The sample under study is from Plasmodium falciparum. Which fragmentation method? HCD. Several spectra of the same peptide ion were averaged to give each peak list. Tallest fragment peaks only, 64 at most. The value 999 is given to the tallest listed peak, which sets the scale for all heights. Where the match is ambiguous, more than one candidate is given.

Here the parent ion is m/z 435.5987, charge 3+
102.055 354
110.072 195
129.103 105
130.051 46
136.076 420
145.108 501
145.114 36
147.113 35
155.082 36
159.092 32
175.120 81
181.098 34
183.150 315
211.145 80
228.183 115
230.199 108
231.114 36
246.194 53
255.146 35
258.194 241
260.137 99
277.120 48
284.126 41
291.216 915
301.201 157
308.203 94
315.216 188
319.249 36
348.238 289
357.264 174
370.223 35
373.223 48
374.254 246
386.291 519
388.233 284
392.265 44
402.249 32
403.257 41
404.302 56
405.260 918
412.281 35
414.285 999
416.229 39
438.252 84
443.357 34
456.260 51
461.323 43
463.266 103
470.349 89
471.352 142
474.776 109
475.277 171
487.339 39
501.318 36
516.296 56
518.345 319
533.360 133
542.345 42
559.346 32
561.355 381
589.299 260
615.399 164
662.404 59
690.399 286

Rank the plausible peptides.
[iTRAQ4plex]-IGVFEPLNK[iTRAQ4plex]
How sure: 0.99

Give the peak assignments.
- 102.055: immonium E
- 145.108: tag ion
- 183.150: int(PL-CO)
- 211.145: int(PL)
- 230.199: a1
- 258.194: b1
- 277.120: int(FE)
- 291.216: y1
- 308.203: y4^2
- 315.216: b2
- 386.291: a3
- 388.233: y2-NH3
- 405.260: y2
- 414.285: b3
- 501.318: y3-NH3
- 518.345: y3
- 533.360: a4
- 561.355: b4
- 615.399: y4
- 662.404: a5
- 690.399: b5